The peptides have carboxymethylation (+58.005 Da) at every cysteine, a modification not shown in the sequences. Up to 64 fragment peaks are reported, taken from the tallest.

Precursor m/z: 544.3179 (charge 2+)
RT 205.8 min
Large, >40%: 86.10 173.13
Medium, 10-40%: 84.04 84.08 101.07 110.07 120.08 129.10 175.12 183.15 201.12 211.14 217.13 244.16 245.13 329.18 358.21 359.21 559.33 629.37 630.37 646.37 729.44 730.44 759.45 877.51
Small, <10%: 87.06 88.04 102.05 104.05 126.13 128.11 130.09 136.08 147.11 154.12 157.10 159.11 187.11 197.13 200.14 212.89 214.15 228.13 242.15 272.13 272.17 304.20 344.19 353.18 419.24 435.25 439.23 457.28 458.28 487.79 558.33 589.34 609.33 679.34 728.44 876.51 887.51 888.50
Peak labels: 175.12 [y1 +R], 272.17 [y2 +P], 419.24 [y3 +F], 646.37 [y6 +GGL], 759.45 [y7 +I], 887.51 [y8 +Q], 201.12 [b2 +SI], 329.18 [b3 +Q], 173.13 [a2], 228.13 [internal IGG], 358.21 [internal LFP], 84.04 [Q-NH3 immonium], 86.10 [L/I immonium], 101.07 [Q immonium], 120.08 [F immonium]
ID: SIQIGGLFPR (firm, 99%)
Chemical formula: C50H82N14O13 | Calculated monoisotopic mass: 1086.6186 Da | Mass error: +2.5 ppm | Intensity explained: 46% | Backbone bonds with an ion: 6 of 9 | Measured neutral mass: 1086.621 Da | Peptide ends: one end was not made by the enzyme | Order not shown by the fragments: S1-I2, G5-L7

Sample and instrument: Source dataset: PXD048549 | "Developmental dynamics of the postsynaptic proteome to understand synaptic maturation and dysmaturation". Species listed for the study: Callithrix jacchus and Mus musculus. Digestion was done with trypsin. Acquired on Q Exactive HF-X with HCD.